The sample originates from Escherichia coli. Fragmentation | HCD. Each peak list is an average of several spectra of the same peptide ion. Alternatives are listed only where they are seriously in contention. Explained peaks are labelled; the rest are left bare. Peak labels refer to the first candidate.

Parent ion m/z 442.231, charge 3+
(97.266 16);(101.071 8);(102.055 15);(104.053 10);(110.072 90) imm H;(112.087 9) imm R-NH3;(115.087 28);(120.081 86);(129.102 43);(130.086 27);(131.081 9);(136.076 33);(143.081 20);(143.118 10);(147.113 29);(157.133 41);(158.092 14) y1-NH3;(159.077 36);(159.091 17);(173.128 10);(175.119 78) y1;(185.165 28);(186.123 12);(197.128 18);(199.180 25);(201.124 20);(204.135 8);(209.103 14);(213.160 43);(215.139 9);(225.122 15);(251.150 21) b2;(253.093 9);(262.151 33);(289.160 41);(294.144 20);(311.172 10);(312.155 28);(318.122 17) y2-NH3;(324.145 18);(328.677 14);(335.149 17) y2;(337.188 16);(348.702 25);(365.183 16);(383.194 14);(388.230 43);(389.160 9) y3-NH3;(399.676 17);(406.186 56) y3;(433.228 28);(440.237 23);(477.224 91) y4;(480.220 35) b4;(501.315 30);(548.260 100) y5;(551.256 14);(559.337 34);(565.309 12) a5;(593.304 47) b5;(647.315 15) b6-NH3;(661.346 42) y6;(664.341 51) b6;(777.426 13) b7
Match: LHDNLALAAAC(cam)R - 99%
Mods: carbamidomethylation on C11; Bonds covered: 9 of 11; From protein: Deoxyribodipyrimidine photo-lyase (phrB, P00914); Location: 14-25; Residues the ladder does not order: L1-H2, D3-N4